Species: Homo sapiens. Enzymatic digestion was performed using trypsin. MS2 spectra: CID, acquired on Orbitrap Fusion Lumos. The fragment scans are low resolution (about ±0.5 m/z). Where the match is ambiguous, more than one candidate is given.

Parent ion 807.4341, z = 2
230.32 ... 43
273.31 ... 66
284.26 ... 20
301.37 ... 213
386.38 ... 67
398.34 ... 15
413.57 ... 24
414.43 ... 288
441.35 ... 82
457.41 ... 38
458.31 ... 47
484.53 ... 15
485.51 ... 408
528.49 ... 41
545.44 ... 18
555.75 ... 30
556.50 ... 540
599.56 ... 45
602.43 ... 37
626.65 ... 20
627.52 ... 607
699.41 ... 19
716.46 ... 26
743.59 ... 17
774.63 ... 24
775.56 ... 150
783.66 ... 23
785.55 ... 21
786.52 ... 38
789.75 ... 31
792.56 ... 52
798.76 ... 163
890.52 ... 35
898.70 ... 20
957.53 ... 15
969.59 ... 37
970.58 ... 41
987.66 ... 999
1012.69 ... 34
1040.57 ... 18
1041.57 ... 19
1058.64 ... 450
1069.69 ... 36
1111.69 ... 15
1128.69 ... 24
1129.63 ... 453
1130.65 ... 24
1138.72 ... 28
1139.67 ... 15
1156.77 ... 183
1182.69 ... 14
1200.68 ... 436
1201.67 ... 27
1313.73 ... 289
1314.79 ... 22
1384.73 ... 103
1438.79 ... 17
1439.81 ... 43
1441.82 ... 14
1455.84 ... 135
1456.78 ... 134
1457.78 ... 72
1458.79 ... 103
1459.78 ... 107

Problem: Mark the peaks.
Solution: a1 at 273.31, b1 at 301.37, a2 at 386.38, b2 at 414.43, y3-NH3 at 441.35, a3 at 457.41, y3 at 458.31, b3 at 485.51, a4 at 528.49, y4 at 545.44, b4 at 556.50, a5 at 599.56, y5 at 602.43, b5 at 627.52, y6-NH3 at 699.41, y6 at 716.46, a7 at 783.66, y7-H2O at 785.55, y7-NH3 at 786.52, precursor-H2O²⁺ at 798.76, y8 at 890.52, b8 at 898.70, y9-H2O at 969.59, y9-NH3 at 970.58, y9 at 987.66, b9 at 1012.69, y10-H2O at 1040.57, y10 at 1058.64, b10 at 1069.69, y11-H2O at 1111.69, a11 at 1128.69, y11 at 1129.63, y11 isotope at 1130.65, b11-H2O at 1138.72, b11 at 1156.77, y12-H2O at 1182.69, y12 at 1200.68, y12 isotope at 1201.67, y13 at 1313.73, y13 isotope at 1314.79, b13 at 1439.81

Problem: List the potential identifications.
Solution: [TMT6plex]-ALAAAPSSNGSPWR
Confidence: 99%

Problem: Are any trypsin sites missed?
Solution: Zero.